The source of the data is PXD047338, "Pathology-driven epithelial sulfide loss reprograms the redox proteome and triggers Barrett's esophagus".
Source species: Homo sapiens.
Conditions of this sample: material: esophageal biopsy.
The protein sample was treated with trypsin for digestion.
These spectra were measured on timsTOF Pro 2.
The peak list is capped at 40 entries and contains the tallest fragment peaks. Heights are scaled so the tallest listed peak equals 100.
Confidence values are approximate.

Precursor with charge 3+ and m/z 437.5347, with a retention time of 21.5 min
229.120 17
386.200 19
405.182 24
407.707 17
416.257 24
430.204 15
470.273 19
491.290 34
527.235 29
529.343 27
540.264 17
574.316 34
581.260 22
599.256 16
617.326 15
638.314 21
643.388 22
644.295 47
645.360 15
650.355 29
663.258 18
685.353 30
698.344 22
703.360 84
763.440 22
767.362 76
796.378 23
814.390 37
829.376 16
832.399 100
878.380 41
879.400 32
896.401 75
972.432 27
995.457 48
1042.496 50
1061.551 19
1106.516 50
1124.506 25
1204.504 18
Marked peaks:
  405.18 int EM[+15.9949]K
  491.29 y4+
  574.32 y5-CH4SO+
  638.31 y5+
  703.36 y6-CH4SO+
  767.36 y6+
  832.40 y7-CH4SO+
  878.38 y7-H2O+
  896.40 y7+
  995.46 y8+
  1106.52 y9-H2O+
  1124.51 y9+
Candidates:
- WEVEEM[+15.9949]KESK	firm
Calculated mass: 1309.5860 Da
Intensity explained: 48%
Backbone bonds with an ion: 6 of 9
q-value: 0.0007
Protein: Calnexin (CANX, P27824)
Taxon: Homo sapiens
Observed mass: 1309.582 Da
Stretches of unproven order: K7-K10